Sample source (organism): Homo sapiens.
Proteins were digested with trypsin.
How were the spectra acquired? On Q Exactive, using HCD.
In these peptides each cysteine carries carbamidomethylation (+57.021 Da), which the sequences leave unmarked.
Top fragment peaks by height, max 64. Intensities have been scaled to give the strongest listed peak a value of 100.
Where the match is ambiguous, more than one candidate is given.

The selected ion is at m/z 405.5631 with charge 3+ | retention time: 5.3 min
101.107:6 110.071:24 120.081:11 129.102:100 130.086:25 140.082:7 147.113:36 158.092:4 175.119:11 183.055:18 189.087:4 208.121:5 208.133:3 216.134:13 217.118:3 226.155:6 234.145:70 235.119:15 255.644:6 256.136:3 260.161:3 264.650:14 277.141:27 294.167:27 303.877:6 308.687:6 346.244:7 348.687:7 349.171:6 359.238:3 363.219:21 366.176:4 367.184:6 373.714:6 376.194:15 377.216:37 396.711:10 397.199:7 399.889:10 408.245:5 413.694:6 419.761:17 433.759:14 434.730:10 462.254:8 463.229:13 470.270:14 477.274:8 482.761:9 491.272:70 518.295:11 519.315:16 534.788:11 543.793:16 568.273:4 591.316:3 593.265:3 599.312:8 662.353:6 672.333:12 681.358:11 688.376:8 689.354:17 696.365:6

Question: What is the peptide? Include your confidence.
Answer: HRPKPHLDSK (very strong)

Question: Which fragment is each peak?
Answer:
147.113 → y1
234.145 → y2
349.171 → y3
462.254 → y4
599.312 → y5
696.365 → y6
348.687 → y6^2+
294.167 → b2
519.315 → b4
260.161 → b4^2+
308.687 → b5^2+
377.216 → b6^2+
433.759 → b7^2+
491.272 → b8^2+
534.788 → b9^2+
129.102 → y1-18
130.086 → y1-17
216.134 → y2-18
217.118 → y2-17
277.141 → b2-17
482.761 → b8-17^2+
399.889 → precursor-17^3+
226.155 → PK internal
235.119 → PH internal
366.176 → HLD internal
463.229 → PHLD internal
688.376 → PKPHLD internal
101.107 → K immonium
110.071 → H immonium

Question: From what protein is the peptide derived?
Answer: Spermatogenesis-associated protein 20 (SPATA20, Q8TB22), residues 494 to 503.

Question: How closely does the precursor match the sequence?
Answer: Expected m/z 405.5633; deviation -0.4 ppm.